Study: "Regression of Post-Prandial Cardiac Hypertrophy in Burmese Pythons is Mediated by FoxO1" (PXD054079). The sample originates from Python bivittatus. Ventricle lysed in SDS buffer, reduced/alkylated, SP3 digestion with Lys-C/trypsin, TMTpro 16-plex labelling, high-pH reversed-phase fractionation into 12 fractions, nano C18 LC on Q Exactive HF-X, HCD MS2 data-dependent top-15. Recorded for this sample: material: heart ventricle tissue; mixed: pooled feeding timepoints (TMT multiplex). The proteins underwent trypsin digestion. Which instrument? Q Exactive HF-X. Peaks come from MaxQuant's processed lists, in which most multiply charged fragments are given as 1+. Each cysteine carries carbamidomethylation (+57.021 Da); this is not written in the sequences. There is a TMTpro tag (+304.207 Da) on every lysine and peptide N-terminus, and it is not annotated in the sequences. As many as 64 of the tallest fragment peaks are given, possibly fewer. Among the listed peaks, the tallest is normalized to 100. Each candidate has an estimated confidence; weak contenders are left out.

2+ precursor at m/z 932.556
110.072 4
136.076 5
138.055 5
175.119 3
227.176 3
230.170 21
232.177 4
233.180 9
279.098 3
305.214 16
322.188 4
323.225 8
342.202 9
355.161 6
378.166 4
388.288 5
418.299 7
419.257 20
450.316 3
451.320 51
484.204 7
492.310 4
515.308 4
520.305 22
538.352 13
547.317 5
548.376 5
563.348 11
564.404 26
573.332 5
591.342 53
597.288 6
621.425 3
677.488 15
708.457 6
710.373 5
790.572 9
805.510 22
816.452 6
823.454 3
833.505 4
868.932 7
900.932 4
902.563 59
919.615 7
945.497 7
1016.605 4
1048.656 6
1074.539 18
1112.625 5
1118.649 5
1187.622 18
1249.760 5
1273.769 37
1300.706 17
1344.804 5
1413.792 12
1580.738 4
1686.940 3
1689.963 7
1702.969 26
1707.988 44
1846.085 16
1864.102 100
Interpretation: NTAPQEELLLK
Chance of being right: 99%
PTMs: only the fixed ones | Monoisotopic mass: 1863.0963 Da | Backbone bonds with an ion: 9 of 10 | Protein match: Glucose-fructose oxidoreductase domain-containing protein 2 (GFOD2, A0A9F2R2H4) | Species: Python bivittatus | Measured neutral mass: 1863.097 Da
Peak assignments: internal-LL 227.18, tag ion 305.21, internal-PQE 355.16, b_1 419.26, y_1 451.32, internal-PQEE 484.20, a_2 492.31, b_2 520.31, a_3 563.35, y_2 564.40, b_3-H2O 573.33, b_3 591.34, internal-PQEEL 597.29, y_3 677.49, internal-PQEELL 710.37, y_4 790.57, b_5 816.45, y_5 919.62, b_6 945.50, y_6 1048.66, b_7 1074.54, b_8 1187.62, y_8 1273.77, b_9 1300.71, y_9 1344.80, b_10 1413.79, prec 1864.10